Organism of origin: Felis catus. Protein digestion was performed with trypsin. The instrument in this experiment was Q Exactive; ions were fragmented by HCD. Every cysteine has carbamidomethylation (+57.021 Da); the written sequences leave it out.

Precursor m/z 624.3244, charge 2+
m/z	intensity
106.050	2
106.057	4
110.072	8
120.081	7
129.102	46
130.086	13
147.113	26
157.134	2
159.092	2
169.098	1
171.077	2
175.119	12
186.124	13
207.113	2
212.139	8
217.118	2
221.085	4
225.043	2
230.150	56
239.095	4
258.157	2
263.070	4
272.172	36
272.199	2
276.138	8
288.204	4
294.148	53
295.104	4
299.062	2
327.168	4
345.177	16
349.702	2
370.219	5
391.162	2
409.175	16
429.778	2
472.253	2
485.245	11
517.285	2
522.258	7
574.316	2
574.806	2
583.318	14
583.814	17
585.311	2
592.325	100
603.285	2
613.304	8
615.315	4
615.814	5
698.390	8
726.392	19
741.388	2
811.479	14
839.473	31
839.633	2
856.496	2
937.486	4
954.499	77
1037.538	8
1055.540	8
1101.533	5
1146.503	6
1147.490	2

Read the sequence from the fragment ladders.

A neutral mass of 1246.634 Da follows from the precursor at m/z 624.3244 with charge 2+.

y ions read from the C-terminal end; the starting point is water plus a proton (19.018):
y1 147.113: +128.095 = K
y2 294.148: +147.035 = M(+15.99)
y3 409.175: +115.027 = D
y4 522.258: +113.083 = L/I
End of the y ladder to MH+: 725.38 = an unread stretch

The b-ion series, read from the N-terminus, with a start of 1.007 (one proton):
b? 370.219: +369.212 = an unread stretch
b? 485.245: +115.026 = D
b? 613.304: +128.059 = Q
b? 726.392: +113.088 = L/I
b? 839.473: +113.081 = L/I
b? 954.499: +115.026 = D
b? 1101.533: +147.034 = M(+15.99)
MH+ minus water minus the last b ion: 128.10 = K

These steps get as far as {369.212}DQLLDM[+15.9949]K, leaving the gaps open. Leu and Ile weigh the same, so both are written L.

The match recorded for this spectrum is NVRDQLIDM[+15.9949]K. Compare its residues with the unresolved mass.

NVR weighs 369.212, for the gap of 369.212.
Whole peptide: calculated 1246.634 Da, measured 1246.634.

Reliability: 99%
What each peak is:
mz,ion
147.113,y1 +K
294.148,y2 +M[+15.9949]
409.175,y3 +D
522.258,y4 +I
370.219,b3 +NVR
485.245,b4 +D
613.304,b5 +Q
726.392,b6 +L
839.473,b7 +I
954.499,b8 +D
1101.533,b9 +M[+15.9949]
129.102,y1-H2O
130.086,y1-NH3
230.150,y2-CH4SO
276.138,y2-H2O
345.177,y3-CH4SO
391.162,y3-H2O
1037.538,b9-CH4SO
186.124,a2
585.311,a5
698.390,a6
811.479,a7
592.325,parent-CH4SO 2+
615.315,parent-H2O 2+
615.814,parent-NH3 2+
263.070,internal DM[+15.9949]